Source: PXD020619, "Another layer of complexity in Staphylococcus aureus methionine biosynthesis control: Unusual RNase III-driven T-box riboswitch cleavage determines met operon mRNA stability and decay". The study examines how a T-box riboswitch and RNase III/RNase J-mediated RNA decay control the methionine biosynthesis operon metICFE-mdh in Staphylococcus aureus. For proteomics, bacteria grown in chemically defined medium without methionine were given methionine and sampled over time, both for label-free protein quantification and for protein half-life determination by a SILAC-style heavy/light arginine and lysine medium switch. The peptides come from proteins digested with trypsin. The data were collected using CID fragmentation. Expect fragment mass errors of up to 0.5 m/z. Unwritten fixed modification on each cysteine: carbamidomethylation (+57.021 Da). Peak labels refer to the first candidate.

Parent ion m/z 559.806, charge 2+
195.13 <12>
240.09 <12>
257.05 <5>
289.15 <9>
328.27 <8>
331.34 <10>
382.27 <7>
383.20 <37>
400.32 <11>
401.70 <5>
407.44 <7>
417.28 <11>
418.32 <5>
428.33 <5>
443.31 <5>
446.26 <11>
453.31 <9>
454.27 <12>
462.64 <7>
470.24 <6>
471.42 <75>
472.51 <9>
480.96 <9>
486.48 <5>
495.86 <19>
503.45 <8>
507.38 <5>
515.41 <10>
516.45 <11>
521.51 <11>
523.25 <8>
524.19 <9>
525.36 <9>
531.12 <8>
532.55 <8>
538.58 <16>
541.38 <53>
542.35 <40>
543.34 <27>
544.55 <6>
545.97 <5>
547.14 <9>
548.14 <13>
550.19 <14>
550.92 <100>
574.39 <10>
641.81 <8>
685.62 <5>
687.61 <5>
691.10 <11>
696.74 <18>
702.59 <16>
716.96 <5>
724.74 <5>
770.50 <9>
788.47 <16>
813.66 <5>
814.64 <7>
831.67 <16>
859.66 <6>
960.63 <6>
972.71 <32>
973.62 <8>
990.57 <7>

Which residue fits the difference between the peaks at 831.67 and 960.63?
The step is 128.96; glutamate (E) has residue mass 129.04 and matches it.

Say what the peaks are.
y3 +ALK (331.34), y4 +D (446.26), y5 +K (574.39), y6 +K (702.59), y7 +E (831.67), y8 +E (960.63), y8^2 (480.96), y9^2 +A (516.45), b4 (417.28), b7 +KKD (788.47), b8 +A (859.66), b9 +L (972.71), y4-H2O (428.33), y6-NH3 (685.62), y7-H2O (813.66), y7-NH3 (814.64), b7-H2O (770.50), precursor-H2O^2 (550.92), b9+i (973.62)

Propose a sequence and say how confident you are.
  SAEEKKDALK (99%)